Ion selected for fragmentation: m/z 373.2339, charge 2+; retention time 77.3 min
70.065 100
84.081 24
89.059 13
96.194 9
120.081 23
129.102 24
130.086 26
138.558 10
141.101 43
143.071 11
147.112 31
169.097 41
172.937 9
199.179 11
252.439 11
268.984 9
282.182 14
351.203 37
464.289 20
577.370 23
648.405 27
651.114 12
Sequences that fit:
1. APLLGFK (probable)
Mods: none | Monoisotopic mass: 744.4534 Da | Error: -0.2 ppm | Intensity explained: 77% | Bond coverage: 4 of 6 | Neutral mass: 744.453 Da | Order not fixed by the main ion series: A1-P2, G5-F6
Assignments:
y1+ 147.11
y3+ 351.20
y4+ 464.29
y5+ 577.37
b2+ 169.10
b3+ 282.18
y1-H2O+ 129.10
y1-NH3+ 130.09
a2+ 141.10
imm(P) 70.07
imm(K-NH3) 84.08
imm(F) 120.08

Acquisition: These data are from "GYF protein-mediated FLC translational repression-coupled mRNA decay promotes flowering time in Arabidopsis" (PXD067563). Species: Arabidopsis thaliana. Sample details: material: seedlings; time: 1 week old; genotype: gyf-1 complemented with pGYF1-GYF1-GFP; treatment: GFP-Trap pull-down; extract: GFP-Trap immunoprecipitate, on-bead digest. Digestion of the proteins employed trypsin. Fragmentation was carried out by HCD, with Orbitrap Eclipse as the instrument.